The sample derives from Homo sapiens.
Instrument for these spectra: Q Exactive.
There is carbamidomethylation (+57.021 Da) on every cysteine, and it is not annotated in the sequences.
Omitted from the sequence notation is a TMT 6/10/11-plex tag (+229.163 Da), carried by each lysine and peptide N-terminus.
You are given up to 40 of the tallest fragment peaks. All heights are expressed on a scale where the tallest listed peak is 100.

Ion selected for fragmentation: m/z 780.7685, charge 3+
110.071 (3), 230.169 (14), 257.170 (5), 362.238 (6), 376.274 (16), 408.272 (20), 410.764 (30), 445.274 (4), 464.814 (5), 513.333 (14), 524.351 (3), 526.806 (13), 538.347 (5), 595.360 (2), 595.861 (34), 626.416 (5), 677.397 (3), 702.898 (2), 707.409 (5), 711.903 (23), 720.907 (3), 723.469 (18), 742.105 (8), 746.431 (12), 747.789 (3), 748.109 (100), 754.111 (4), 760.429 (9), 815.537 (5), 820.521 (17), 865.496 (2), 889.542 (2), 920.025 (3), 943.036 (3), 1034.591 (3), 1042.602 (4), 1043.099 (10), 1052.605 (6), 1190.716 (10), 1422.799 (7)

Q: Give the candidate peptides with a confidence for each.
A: LKDLFDYS(ph)PPLHK
Confidence in the match: 99%
Alternative assignments: none found

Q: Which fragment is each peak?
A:
* 376.274 = y1+
* 513.333 = y2+
* 257.170 = y2++
* 626.416 = y3+
* 723.469 = y4+
* 362.238 = y4++
* 820.521 = y5+
* 410.764 = y5++
* 815.537 = b3+
* 408.272 = b3++
* 464.814 = b4++
* 538.347 = b5++
* 1190.716 = b6+
* 595.861 = b6++
* 677.397 = b7++
* 889.542 = y6-H3PO4+
* 445.274 = y6-H3PO4++
* 1052.605 = y7-H3PO4+
* 526.806 = y7-H3PO4++
* 1422.799 = b8-H3PO4+
* 711.903 = b8-H3PO4++
* 760.429 = b9-H3PO4++
* 865.496 = b11-H3PO4++
* 748.109 = precursor-H3PO4+++
* 110.071 = Imm-H
* 230.169 = tag ion

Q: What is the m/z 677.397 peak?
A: Ion b7++ is the peak at m/z 677.397: the first 7 residues (LKDLFDY), charge 2+.

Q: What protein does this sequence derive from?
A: Bcl-2-associated transcription factor 1 (BCLAF1, Q9NYF8), residues 505 to 517.

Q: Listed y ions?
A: y1, y2, y3, y4 and y5.